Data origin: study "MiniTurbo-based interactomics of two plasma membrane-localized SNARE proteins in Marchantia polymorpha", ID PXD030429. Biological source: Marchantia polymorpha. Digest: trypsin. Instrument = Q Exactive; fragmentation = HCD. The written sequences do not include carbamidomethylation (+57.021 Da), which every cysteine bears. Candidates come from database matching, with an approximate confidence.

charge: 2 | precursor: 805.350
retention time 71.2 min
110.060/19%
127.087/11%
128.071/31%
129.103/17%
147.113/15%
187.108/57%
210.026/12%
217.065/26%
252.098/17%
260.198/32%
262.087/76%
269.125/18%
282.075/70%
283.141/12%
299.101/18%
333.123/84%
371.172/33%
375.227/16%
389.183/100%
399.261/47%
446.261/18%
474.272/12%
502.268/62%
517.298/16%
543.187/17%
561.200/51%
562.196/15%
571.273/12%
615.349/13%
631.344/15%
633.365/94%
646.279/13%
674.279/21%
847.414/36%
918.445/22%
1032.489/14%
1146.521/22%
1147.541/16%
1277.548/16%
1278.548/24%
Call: M(ox)NAMNNASENAADLK - near certain
Chemical formula: C62H104N20O26S2 | Calculated mass: 1608.6872 Da | Explained intensity: 33% | Backbone bonds with an ion: 12 of 14 | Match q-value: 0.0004 | Precursor neutral mass: 1608.685 Da
Interpreted peaks: 147.113 = y1; 260.198 = y2; 375.227 = y3; 446.261 = y4; 517.298 = y5; 631.344 = y6; 847.414 = y8; 918.445 = y9; 1032.489 = y10; 1146.521 = y11; 262.087 = b2; 333.123 = b3; 129.103 = y1-H2O; 269.125 = b3-CH4SO